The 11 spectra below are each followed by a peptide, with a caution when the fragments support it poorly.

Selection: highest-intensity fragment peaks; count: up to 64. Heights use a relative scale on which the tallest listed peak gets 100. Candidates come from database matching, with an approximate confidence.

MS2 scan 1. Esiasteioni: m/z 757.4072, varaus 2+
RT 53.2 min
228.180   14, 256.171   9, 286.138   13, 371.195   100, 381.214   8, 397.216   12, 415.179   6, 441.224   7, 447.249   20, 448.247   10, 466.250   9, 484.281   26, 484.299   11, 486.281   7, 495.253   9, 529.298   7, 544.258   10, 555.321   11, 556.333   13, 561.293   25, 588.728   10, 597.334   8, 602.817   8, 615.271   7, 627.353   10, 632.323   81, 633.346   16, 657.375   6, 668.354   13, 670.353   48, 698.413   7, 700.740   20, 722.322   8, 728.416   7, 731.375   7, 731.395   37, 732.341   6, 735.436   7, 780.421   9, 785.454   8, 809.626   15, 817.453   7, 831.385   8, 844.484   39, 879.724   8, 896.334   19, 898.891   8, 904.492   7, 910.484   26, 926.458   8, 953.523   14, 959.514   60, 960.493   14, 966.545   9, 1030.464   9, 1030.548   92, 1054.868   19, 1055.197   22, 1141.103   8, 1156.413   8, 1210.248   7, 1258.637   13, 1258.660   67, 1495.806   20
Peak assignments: 561.293 [y4+], 632.323 [y5+ +A], 731.375 [y6+ +V], 844.484 [y7+ +I], 959.514 [y8+ +D], 1030.548 [y9+ +A], 1258.637 [y11+ +DL], 256.171 [b2+ +(cam)-VV], 371.195 [b3+ +D], 484.281 [b4+ +L], 555.321 [b5+ +A], 670.353 [b6+ +D], 953.523 [b9+ +IVA], 544.258 [y4-NH3+], 415.179 [int. NNW]
Putative peptide: (cam)-VVDLADIVANNWK
Conf.: 70%

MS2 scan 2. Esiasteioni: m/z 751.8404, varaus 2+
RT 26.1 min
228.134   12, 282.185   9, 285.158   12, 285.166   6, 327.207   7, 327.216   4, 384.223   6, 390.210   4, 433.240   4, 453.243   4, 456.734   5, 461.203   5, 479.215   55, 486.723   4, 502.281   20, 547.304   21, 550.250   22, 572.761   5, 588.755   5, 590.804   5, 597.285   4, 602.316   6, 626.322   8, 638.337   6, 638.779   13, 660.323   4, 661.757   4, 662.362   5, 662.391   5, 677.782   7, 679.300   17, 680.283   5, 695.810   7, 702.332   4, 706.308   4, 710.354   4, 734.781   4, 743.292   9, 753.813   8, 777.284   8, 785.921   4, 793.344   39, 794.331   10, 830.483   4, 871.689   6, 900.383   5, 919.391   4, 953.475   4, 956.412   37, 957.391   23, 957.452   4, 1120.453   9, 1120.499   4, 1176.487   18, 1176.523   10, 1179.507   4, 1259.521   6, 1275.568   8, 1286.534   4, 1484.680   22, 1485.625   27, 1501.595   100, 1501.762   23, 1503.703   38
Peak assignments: none made
Putative peptide: no reliable match

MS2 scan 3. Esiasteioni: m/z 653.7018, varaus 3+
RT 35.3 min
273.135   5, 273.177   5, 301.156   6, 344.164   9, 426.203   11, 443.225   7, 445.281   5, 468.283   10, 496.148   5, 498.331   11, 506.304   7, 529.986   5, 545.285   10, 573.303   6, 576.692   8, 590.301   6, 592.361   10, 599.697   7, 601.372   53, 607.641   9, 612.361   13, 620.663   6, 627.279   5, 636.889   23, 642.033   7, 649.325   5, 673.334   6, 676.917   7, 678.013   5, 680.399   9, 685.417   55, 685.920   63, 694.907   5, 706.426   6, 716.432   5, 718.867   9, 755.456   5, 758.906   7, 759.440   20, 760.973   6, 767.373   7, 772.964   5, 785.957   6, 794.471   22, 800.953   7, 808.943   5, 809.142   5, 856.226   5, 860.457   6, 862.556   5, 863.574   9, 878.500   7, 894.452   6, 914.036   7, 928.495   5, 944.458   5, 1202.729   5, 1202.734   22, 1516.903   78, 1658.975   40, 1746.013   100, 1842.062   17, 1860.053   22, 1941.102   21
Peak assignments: 862.556 [y7+], 601.372 [y10++ +PIE], 636.889 [y11++ +A], 685.417 [y12++ +P], 1516.903 [y13+ +F], 794.471 [y14++ +A], 1658.975 [y15+ +A], 1746.013 [y16+ +S], 1860.053 [y17+ +N], 301.156 [b3+ +VNS], 590.301 [b6+ +AAF], 445.281 [y4-H2O+], 592.361 [y10-H2O++], 785.957 [y14-NH3++], 426.203 [b5-NH3+], 344.164 [int. NSAA], 685.920 [y12++ isotope]
Putative peptide: VNSAAFPAPIEK(cam)TISKTK
Conf.: 20%
Runners-up: VNSAAFPAPIEKTISK(cam)TK (10%)
The site of the modification is ambiguous.

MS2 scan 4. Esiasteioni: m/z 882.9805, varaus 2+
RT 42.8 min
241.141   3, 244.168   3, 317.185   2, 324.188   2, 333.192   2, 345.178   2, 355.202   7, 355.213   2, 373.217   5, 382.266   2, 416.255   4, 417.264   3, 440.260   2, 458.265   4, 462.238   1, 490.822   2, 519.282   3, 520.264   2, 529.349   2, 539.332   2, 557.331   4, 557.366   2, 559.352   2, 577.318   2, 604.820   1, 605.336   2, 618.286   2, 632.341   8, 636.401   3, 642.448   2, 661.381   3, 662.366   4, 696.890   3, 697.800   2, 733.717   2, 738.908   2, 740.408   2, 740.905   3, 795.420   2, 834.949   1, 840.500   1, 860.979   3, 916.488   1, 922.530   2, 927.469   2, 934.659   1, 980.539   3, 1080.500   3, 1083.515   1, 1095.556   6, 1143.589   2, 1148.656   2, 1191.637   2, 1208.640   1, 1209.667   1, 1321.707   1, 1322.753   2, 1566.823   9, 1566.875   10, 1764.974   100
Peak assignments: 333.192 [y3+ +SAR], 462.238 [y4+ +E], 632.341 [y6+ +IG], 795.420 [y7+ +Y], 980.539 [y8+ +K(cam)], 1095.556 [y9+ +D], 1208.640 [y10+ +I], 604.820 [y10++], 1321.707 [y11+ +I], 696.890 [y12++ +A], 740.408 [y13++ +S], 1566.823 [y14+ +S], 373.217 [b4+], 557.331 [b6+ +AI], 1191.637 [y10-NH3+], 355.202 [b4-H2O+], 539.332 [b6-H2O+], 1764.974 [prec+], 740.905 [y13++ isotope]
Putative peptide: VVSSAIIDK(cam)YIGESAR
Conf.: 70%

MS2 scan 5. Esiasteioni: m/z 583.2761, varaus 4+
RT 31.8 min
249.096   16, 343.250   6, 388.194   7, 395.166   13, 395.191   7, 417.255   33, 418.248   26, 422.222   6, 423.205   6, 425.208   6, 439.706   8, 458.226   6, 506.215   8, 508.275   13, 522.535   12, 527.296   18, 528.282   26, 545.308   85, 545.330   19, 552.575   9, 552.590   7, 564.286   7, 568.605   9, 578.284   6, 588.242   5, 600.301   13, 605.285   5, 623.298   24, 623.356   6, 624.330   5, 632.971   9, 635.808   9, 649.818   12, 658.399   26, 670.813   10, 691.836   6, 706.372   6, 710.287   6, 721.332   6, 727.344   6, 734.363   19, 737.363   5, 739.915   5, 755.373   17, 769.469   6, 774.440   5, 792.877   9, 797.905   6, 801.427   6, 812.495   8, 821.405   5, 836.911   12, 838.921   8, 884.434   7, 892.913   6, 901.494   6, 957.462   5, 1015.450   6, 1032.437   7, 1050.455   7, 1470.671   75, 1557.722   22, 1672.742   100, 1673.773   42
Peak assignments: 417.255 [y3+ +LER], 545.308 [y4+ +Q], 658.399 [y5+ +L], 755.373 [y13++], 395.166 [b4+], 439.706 [b9++], 649.818 [b12++ +RYT], 1470.671 [b14+ +GD], 1557.722 [b15+ +S], 1672.742 [b16+ +D], 527.296 [y4-H2O+], 528.282 [y4-NH3+], 422.222 [y7-NH3++], 957.462 [y8-H2O+], 1015.450 [y9-NH3+], 423.205 [int. HGID]
Putative peptide: AEHGIDPTGRYTGDSDLQLER
Conf.: 90%

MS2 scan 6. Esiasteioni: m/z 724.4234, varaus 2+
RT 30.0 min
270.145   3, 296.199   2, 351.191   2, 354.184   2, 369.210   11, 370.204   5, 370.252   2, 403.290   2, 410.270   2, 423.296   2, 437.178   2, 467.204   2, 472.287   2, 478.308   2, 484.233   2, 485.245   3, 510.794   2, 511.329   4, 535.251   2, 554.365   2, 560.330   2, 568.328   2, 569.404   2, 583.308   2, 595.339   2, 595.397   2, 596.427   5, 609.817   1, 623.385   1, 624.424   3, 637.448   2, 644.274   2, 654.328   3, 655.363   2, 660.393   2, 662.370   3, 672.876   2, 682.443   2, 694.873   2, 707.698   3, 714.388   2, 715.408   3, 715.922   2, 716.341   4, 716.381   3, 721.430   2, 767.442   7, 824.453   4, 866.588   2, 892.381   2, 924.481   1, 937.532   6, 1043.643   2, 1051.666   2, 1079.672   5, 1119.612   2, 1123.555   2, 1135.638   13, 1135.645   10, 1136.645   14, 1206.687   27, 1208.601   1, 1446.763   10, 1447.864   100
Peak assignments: 369.210 [y2+ +H(cam)R], 484.233 [y3+ +D], 583.308 [y4+ +V], 654.328 [y5+ +A], 824.453 [y7+ +GI], 937.532 [y8+ +I], 1135.638 [y10+ +PT], 568.328 [y10++], 1206.687 [y11+ +A], 660.393 [y12++ +L], 511.329 [b5+], 624.424 [b6+ +I], 1079.672 [b11+], 351.191 [y2-H2O+], 467.204 [y3-NH3+], 510.794 [y9-H2O++], 296.199 [b3-NH3+], 1051.666 [a11+], 715.922 [prec-NH3++], 1136.645 [y10+ isotope]
Putative peptide: KLAPTIGIAVDH(cam)R
Conf.: 75%

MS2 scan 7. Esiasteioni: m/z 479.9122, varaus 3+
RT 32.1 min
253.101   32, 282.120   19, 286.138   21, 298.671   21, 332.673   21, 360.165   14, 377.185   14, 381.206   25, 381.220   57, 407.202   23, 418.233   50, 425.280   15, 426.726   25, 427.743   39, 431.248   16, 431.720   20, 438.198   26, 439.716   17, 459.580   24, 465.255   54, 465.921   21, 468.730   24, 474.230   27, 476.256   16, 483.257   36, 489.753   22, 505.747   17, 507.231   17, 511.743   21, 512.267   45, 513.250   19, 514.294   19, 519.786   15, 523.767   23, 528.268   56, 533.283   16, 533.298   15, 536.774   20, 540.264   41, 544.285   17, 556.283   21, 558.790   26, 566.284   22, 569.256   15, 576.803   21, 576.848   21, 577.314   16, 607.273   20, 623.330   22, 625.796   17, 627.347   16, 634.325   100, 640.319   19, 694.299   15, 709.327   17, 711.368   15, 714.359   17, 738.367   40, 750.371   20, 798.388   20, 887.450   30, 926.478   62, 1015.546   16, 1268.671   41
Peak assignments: 381.220 [y3+ +YAK], 512.267 [y4+ +M], 887.450 [y7+ +FDL], 1015.546 [y8+ +K], 576.803 [y9++ +H], 634.325 [y10++ +D], 286.138 [b2+ +(cam)-ID], 407.202 [b6++], 926.478 [b7+ +L], 625.796 [y10-NH3++], 533.283 [b4-H2O+], 474.230 [prec-NH3+++]
Putative peptide: (cam)-IDHKFDLMYAK
Conf.: 40%
Runners-up: ID(cam)HKFDLMYAK (10%)
The site of the modification is ambiguous.

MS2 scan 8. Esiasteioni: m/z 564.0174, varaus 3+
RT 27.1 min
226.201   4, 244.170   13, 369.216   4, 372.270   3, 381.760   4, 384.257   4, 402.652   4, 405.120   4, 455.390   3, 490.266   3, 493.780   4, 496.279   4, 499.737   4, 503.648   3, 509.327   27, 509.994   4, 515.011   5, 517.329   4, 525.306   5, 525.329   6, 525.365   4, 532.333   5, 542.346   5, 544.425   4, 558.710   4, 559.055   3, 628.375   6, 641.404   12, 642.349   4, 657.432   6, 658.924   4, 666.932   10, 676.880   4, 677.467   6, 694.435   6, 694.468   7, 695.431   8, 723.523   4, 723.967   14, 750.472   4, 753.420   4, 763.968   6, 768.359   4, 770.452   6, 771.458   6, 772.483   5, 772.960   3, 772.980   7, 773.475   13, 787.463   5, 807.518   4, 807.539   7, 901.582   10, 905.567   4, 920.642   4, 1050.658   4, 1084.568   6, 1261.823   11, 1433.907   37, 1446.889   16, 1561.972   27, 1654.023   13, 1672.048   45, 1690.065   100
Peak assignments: 244.170 [y2+ +PK], 372.270 [y3+ +K], 509.327 [y4+ +H], 694.435 [y5+ +K(cam)], 807.518 [y6+ +L], 525.329 [y8++ +EL], 1261.823 [y10+ +LV], 666.932 [y11++ +A], 1433.907 [y12+ +T], 1561.972 [y13+ +Q], 542.346 [b5+], 641.404 [b6+ +V], 770.452 [b7+ +E], 1446.889 [b12+], 723.967 [b12++], 772.483 [b13++ +P], 772.960 [y13-NH3++], 525.306 [b5-NH3+], 753.420 [b7-NH3+], 763.968 [b13-NH3++], 1690.065 [prec+], 772.980 [b13++ isotope], 773.475 [b13++ 2nd isotope]
Putative peptide: KQTALVELLK(cam)HKPK
Conf.: 75%

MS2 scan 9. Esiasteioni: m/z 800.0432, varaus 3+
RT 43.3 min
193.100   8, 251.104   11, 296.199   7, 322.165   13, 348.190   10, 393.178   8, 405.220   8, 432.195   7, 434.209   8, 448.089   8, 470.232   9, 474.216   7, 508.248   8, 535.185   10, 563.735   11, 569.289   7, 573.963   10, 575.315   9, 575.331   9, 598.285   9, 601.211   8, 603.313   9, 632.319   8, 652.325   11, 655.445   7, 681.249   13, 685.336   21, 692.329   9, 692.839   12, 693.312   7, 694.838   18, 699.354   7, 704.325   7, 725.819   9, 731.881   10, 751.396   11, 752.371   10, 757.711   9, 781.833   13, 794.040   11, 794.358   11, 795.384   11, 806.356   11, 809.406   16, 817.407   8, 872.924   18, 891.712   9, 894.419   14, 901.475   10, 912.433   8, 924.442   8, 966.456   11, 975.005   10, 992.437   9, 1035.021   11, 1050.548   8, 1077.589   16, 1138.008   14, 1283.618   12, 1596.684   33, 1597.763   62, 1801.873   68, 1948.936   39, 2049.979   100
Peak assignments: 694.838 [y11++], 872.924 [y14++ +QDI], 1801.873 [y15+ +G], 1948.936 [y16+ +F], 2049.979 [y17+ +T], 1283.618 [y10-H2O+], 966.456 [y16-NH3++], 432.195 [b5-H2O+], 794.040 [prec-H2O+++], 393.178 [int. AGYT], 434.209 [int. TFGQ]
Putative peptide: GAGYTFGQDISEQFNH(cam)TNNLK
Conf.: 25%
Runners-up: GAGYTFGQDISE(cam)QFNHTNNLK (10%)
The site of the modification is ambiguous.

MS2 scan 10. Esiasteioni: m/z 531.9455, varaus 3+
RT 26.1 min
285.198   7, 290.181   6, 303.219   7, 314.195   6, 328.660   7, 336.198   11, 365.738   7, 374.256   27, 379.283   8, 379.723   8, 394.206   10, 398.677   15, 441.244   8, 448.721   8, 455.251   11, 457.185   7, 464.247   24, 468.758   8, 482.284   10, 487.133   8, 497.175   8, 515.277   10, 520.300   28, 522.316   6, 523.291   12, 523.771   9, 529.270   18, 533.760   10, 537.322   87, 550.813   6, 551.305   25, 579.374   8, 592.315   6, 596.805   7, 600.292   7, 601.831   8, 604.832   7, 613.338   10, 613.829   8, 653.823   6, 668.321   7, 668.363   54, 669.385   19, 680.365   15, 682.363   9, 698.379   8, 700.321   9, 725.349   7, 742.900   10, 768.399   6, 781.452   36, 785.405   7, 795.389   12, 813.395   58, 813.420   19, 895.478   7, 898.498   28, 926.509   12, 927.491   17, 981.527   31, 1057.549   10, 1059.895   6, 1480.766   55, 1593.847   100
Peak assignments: 303.219 [y2+ +KR], 374.256 [y3+ +A], 537.322 [y4+ +Y], 668.363 [y5+ +M], 781.452 [y6+ +L], 551.305 [b4+], 698.379 [b5+ +F], 813.395 [b6+ +D], 529.270 [b8++ +LM], 520.300 [y4-NH3+], 680.365 [b5-H2O+], 795.389 [b6-H2O+], 785.405 [a6+], 1593.847 [prec+]
Putative peptide: (cam)-IDHKFDLMYAKR
Conf.: 50%
Runners-up: IDH(cam)KFDLMYAKR (10%); IDHK(cam)FDLMYAKR (10%)
The site of the modification is ambiguous.

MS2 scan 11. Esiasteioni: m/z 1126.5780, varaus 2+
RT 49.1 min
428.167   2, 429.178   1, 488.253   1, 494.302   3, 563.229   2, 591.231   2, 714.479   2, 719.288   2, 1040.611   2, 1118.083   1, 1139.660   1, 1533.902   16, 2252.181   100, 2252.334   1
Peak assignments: 714.479 [y6+], 1040.611 [y10+], 1139.660 [y11+ +V], 1533.902 [y15+], 428.167 [b4+], 591.231 [b5+ +Y], 719.288 [b6+ +Q], 1118.083 [prec-NH3++], 2252.181 [prec+]
Putative peptide: C(cam)GIN(-nh3)YQPPTVVPGGDLAKVQR
Conf.: 35%

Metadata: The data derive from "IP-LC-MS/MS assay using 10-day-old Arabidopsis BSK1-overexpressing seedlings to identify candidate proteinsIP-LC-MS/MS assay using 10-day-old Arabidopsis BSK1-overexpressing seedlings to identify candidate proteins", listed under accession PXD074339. The sample was taken from Arabidopsis thaliana. Conditions of this sample: material: seedlings; time: 10 days; extract: anti-GFP immunoprecipitation. Enzyme used for proteolysis: trypsin. The spectra come from timsTOF Pro, and fragmentation was by CID.